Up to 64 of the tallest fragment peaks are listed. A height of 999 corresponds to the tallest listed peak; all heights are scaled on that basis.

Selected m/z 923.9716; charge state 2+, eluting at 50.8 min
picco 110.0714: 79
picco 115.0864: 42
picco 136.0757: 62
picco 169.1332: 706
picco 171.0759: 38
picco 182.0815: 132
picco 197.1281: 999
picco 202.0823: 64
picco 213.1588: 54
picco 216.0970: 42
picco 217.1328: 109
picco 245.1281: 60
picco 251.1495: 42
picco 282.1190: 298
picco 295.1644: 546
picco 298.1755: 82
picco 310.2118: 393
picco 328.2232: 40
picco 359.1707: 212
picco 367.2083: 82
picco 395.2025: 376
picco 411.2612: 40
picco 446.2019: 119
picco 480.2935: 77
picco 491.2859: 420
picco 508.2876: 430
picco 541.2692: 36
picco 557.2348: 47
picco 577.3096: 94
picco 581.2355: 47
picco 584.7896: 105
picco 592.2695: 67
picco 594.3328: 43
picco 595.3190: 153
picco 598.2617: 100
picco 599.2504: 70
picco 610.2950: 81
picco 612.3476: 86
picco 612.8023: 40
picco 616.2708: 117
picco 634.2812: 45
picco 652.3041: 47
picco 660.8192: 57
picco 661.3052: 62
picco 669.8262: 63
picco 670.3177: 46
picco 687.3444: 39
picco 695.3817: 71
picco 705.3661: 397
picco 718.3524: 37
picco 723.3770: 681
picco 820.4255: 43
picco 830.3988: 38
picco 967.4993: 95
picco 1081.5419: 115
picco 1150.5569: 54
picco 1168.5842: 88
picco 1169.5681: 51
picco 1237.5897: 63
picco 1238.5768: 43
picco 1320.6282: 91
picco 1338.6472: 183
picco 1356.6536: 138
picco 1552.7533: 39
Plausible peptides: {"SGHLLSQPFNSSTPVLY": "very high"}
Modified residues: none
Monoisotopic mass: 1845.9261 Da
Mass error: +1.4 ppm
Explained intensity: 86%
Bonds covered: 12 of 16
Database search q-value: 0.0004
Measured neutral mass: 1845.929 Da
Cleavage: one end was not made by the enzyme
Fragment matches: [(197.1281, "int(PV)"), (169.1332, "int(PV-CO)"), (723.3770, "b7"), (295.1644, "y2"), (508.2876, "b5"), (491.2859, "y4"), (705.3661, "b7-H2O"), (310.2118, "int(PVL)"), (395.2025, "b4"), (282.1190, "b3"), (359.1707, "int(PFN)"), (1338.6472, "b13-H2O"), (595.3190, "b6"), (1356.6536, "b13"), (182.0815, "y1"), (446.2019, "int(PFNS)"), (1081.5419, "b10"), (217.1328, "int(PF-CO)"), (584.7896, "b11^2+"), (967.4993, "b9"), (577.3096, "b6-H2O"), (367.2083, "a4"), (298.1755, "int(TPV)"), (110.0714, "H immonium"), (480.2935, "a5"), (695.3817, "a7"), (202.0823, "int(NS)"), (1237.5897, "b12-H2O"), (669.8262, "b13-H2O^2+"), (136.0757, "Y immonium"), (245.1281, "int(PF)"), (1150.5569, "b11-H2O"), (213.1588, "int(VL)"), (670.3177, "b13-NH3^2+"), (634.2812, "int(PFNSST)"), (1238.5768, "b12-NH3"), (820.4255, "b8"), (251.1495, "int(HL)"), (216.0970, "int(SQ)"), (411.2612, "int(TPVL)"), (718.3524, "b14-H2O^2+"), (541.2692, "b10^2+")]

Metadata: Protein digestion was performed with trypsin. Instrument used: Q Exactive. Fragmentation used: HCD.